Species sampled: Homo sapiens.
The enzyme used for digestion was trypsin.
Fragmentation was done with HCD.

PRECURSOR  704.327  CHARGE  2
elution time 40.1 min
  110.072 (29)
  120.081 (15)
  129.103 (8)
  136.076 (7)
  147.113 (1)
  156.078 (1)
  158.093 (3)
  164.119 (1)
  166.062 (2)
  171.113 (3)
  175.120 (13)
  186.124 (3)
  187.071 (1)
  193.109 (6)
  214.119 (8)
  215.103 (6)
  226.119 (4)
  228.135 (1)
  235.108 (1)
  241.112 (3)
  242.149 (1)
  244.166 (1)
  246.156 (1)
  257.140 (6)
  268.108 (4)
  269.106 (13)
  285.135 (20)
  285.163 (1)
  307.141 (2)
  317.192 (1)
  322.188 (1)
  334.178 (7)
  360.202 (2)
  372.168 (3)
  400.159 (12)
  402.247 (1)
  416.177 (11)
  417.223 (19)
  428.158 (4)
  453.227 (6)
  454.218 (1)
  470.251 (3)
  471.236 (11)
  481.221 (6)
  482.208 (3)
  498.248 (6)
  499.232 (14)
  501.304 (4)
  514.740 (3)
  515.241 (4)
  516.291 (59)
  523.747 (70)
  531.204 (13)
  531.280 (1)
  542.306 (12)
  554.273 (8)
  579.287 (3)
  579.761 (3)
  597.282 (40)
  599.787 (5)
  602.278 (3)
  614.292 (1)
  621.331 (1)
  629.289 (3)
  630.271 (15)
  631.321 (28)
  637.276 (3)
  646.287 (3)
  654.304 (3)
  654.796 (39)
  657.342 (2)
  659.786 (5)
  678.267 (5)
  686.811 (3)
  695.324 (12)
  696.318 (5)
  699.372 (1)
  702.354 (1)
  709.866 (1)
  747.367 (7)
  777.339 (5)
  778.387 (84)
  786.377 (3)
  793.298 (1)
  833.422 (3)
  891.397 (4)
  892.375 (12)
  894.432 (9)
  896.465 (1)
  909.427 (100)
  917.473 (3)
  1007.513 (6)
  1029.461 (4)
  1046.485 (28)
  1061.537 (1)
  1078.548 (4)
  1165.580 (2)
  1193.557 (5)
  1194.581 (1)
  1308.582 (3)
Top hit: VN(+0.98)FHMFDVGGQR (confident, 99%)
Modified residues: deamidation on N2; Formula: C62H90N18O18S; Backbone bonds with an ion: 10 of 11; Measured neutral mass: 1406.639 Da
Peaks accounted for:
y1 175.120
y3 360.202
y4 417.223
y5 516.291
y6 631.321
y7 778.387
y8 909.427
y9 1046.485
y9²⁺ 523.747
y10 1193.557
y10²⁺ 597.282
y11 1308.582
y11²⁺ 654.796
b2 215.103
b4 499.232
b5 630.271
b6 777.339
b7 892.375
y1-NH3 158.093
y6-NH3 614.292
y9-NH3 1029.461
y9-H2O²⁺ 514.740
y11-NH3²⁺ 646.287
b4-H2O 481.221
b4-NH3 482.208
a3 334.178
a4 471.236
a5 602.278
prec-H2O²⁺ 695.324
int VGG 214.119
int HM-CO 241.112
int FH-CO 257.140
int HM 269.106
int FH 285.135
int FHM 416.177
int N(+0.98)FHM 531.204
Imm-H 110.072
Imm-F 120.081